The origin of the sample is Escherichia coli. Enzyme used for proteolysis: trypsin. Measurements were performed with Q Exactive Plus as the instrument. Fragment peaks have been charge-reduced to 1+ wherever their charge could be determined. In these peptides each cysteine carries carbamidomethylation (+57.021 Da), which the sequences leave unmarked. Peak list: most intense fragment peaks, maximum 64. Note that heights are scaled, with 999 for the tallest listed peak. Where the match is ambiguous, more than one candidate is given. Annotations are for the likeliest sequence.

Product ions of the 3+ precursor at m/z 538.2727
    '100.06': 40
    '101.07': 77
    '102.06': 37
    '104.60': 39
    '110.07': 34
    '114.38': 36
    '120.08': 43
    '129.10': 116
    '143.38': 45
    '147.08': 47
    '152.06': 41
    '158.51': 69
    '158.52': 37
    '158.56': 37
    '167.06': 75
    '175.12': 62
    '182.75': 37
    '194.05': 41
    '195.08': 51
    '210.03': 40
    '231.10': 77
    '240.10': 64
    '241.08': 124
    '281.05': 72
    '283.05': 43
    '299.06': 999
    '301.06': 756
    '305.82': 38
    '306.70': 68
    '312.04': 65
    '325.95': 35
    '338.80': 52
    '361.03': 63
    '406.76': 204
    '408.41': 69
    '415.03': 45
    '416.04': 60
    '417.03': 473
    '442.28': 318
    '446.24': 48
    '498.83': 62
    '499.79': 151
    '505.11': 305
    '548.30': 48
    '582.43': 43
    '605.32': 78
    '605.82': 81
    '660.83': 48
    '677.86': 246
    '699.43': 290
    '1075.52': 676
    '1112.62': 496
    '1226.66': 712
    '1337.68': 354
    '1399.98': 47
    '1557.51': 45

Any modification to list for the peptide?
No, there is none to report.

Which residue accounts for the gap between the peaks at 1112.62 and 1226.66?
Between the peaks lies a gap of 114.04, matching asparagine (N), for which the residue mass is 114.04.

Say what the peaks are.
101.07: imm. Q; 102.06: a1+; 175.12: y1+; 231.10: a2+; 241.08: b2-H2O+; 306.70: y5++; 406.76: y7++; 442.28: y8++; 499.79: y9++; 548.30: y10-NH3++; 605.32: y11-NH3++; 677.86: y12++; 699.43: y6+; 1112.62: y10+; 1226.66: y11+; 1337.68: y12-NH3+

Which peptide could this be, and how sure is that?
EEQNNDALSPAIRR (confidence 99%)

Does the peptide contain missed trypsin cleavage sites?
Missed sites: 1, after R13.

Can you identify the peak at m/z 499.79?
The signal at m/z 499.79 corresponds to y9++, namely the last 9 residues (DALSPAIRR), charge 2+.

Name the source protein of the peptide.
Dihydrolipoyllysine-residue succinyltransferase component of 2-oxoglutarate dehydrogenase complex (sucB, P0AFG7), residues 107 to 120.

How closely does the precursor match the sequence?
Calculated m/z: 538.2728; error: -0.1 ppm.